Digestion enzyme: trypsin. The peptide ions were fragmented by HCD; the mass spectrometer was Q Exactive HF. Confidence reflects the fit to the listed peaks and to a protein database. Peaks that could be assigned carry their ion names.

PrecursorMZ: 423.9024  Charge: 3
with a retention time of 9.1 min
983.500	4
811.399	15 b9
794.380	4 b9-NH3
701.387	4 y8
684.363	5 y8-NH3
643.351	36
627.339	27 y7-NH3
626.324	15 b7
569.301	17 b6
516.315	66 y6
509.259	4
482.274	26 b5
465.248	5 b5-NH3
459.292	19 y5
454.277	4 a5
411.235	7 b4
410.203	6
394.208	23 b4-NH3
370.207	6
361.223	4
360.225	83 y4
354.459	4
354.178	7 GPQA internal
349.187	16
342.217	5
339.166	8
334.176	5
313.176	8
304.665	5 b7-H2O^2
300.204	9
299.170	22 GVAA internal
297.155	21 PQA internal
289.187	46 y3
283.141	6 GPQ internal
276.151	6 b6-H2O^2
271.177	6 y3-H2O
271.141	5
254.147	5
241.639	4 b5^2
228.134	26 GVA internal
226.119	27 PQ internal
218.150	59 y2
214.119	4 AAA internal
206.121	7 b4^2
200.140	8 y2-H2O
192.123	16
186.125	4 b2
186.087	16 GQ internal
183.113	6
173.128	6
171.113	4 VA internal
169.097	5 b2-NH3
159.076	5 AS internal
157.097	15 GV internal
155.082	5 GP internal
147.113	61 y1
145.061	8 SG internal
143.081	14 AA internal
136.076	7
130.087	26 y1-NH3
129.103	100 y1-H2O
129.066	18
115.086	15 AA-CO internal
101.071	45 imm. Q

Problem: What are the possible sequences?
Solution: KGPQASGQGVAAAK
Match confidence: confident, 99%

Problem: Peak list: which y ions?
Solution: y1, y2, y3, y4, y5, y6 and y8.

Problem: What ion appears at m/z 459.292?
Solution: The signal at m/z 459.292 corresponds to y5, namely the last 5 residues (VAAAK), charge 1+.

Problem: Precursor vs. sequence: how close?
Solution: Taking 423.9018 as the calculated m/z, the error equals +1.3 ppm.

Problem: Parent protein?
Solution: C2 domain-containing protein (CC2D1B, A0ABI7YW08), residues 9 to 22.